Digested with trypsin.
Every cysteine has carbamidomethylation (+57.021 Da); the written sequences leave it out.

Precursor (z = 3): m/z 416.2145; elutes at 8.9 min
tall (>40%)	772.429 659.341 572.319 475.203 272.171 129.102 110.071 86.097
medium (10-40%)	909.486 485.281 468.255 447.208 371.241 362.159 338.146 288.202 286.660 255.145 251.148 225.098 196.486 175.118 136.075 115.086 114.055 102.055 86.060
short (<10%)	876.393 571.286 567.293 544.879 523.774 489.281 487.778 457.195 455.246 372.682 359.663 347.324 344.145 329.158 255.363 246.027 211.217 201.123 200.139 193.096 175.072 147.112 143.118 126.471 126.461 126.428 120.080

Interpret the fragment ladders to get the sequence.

Charge 3+ and m/z 416.2145 put the neutral mass of the precursor at 1245.622 Da.

y-ion series, C-terminus onward, starting at 19.018 (water plus a proton):
y1 175.118: +156.100 = R
y2 272.171: +97.053 = P
y3 371.241: +99.070 = V
y4 485.281: +114.040 = N
y5 572.319: +87.038 = S
y6 659.341: +87.022 = S
y7 772.429: +113.088 = L/I
y8 909.486: +137.057 = H
MH+ exceeds the last y ion by 337.14, corresponding to a gap, not read here

b series, read from the N-terminus, starting from a proton (1.007):
b1 114.055: +113.048 = A with the terminal +42.01
b3 338.146: +224.091 = possibly H + S (order not shown)
b4 475.203: +137.057 = H
b(n) 876.393: +401.190 = a gap, not read here
What is left from the last b ion to MH+ less water: 352.23 = a gap, not read here

What the steps support is [+42.0106]-A(224.091 Da)HLSSNVPR; they leave the rest open. Mass does not tell L from I, so L stands for either.

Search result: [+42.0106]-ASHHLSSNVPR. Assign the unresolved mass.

224.091 Da is SH, whose residues add up to 224.091.
Total: 1245.621 Da calculated, 1245.622 Da from the precursor.

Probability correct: 0.99
Interpreted peaks:
86.060: a1
86.097: immonium L/I
110.071: immonium H
114.055: b1
175.072: internal-SS
175.118: y1
201.123: internal-LS
225.098: internal-SH
251.148: internal-HL
255.145: y2-NH3
272.171: y2
286.660: y5++
329.158: b6-H2O++
338.146: b3
371.241: y3
447.208: a4
455.246: y8++
457.195: b4-H2O
468.255: y4-NH3
475.203: b4
485.281: y4
523.774: y9++
567.293: y10++
572.319: y5
659.341: y6
772.429: y7
876.393: b8
909.486: y8